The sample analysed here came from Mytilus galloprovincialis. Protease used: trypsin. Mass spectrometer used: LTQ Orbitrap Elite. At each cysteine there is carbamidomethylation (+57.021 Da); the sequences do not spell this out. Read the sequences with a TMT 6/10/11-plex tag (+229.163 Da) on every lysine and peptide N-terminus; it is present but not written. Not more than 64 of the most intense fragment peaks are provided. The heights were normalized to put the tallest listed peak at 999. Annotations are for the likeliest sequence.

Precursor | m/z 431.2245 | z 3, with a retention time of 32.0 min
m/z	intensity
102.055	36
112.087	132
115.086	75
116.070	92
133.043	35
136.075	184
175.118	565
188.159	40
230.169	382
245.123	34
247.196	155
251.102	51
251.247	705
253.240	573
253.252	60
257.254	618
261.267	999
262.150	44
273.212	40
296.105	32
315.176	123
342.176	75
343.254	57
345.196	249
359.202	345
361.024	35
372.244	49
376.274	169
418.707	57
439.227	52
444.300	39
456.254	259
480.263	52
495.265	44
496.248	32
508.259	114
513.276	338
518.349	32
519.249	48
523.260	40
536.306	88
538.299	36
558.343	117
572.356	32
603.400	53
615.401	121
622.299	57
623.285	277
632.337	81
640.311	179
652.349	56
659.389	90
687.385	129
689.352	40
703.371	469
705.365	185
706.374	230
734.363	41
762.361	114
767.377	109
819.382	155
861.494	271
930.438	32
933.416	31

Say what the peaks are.
y1 175.118; y2 262.150; y3 359.202; y4 456.254; y5 513.276; b1 345.196; b2 508.259; b3 623.285; b5++ 418.707; y2-NH3 245.123; y3-NH3 342.176; y4-NH3 439.227; y5-H2O 495.265; y5-NH3 496.248; y6-NH3 652.349; y7-NH3 767.377; y8-NH3 930.438; b4-NH3 762.361; b5-NH3 819.382; a2 480.263; imm(R-NH3) 112.087; imm(Y) 136.075; intact tag 230.169

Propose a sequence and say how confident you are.
DYDRGPPSR 99%

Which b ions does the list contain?
b1, b2, b3 and b5.